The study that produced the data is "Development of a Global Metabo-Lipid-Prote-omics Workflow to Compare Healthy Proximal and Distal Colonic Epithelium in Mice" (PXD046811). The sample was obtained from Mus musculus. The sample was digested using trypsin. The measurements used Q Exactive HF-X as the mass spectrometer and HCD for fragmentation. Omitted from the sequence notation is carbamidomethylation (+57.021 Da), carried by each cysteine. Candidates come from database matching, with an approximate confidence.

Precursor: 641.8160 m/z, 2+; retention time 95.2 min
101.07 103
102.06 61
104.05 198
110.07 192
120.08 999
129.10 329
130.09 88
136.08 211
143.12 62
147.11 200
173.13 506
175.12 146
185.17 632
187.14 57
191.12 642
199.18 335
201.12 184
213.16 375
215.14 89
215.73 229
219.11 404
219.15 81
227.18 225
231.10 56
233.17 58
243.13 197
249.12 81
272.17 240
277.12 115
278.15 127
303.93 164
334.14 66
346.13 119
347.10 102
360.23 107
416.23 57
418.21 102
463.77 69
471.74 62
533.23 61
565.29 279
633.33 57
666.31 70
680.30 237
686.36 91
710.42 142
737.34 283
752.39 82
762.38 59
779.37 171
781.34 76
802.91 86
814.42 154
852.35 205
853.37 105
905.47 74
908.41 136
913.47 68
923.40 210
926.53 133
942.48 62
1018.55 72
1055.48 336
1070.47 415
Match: IVFADGN(deam)FWGR (98%)
Modifications: deamidation on N7
Molecular formula: C61H83N15O16
Theoretical neutral mass: 1281.6142 Da
Backbone bonds with an ion: 8 of 10
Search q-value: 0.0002
Protein match: Ornithine aminotransferase, mitochondrial (Oat, P29758)
Position in protein: 170-180
Precursor neutral mass: 1281.617 Da
Peak identities: 120.08 F immonium; 185.17 a2; 1070.47 y9; 213.16 b2; 737.34 y6; 565.29 y4; 680.30 y5; 923.40 y8; 852.35 y7; 175.12 y1; 360.23 b3; 418.21 y3; 334.14 int(FAD)